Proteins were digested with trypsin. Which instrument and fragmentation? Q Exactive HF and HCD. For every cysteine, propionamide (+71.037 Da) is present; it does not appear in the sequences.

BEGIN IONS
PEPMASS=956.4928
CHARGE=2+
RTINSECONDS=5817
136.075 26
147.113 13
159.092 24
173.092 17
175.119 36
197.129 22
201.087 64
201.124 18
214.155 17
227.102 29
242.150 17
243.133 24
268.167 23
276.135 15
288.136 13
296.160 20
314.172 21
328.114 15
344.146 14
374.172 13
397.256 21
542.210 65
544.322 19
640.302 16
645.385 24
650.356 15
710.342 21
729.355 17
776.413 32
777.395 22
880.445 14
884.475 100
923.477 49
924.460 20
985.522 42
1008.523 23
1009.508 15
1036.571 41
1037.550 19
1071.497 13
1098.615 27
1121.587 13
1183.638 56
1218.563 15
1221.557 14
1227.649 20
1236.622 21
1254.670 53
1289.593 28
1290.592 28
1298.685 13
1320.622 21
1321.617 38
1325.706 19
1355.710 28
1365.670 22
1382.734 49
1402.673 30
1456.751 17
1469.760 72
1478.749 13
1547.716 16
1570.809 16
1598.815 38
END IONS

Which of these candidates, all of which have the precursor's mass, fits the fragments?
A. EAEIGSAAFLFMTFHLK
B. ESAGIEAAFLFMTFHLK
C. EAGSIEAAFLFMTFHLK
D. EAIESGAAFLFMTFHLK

D (EAIESGAAFLFMTFHLK). Looking at matched b and y ions, we get 12 for A, 10 for B, 11 for C and 14 for D.

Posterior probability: 99%
Peak annotations:
147.113: y1 +K
397.256: y3 +HL
544.322: y4 +F
776.413: y6 +MT
923.477: y7 +F
1036.571: y8 +L
1183.638: y9 +F
1254.670: y10 +A
1325.706: y11 +A
1382.734: y12 +G
1469.760: y13 +S
1598.815: y14 +E
201.087: b2 +EA
314.172: b3 +I
296.160: b3-H2O
640.302: b7-H2O
173.092: a2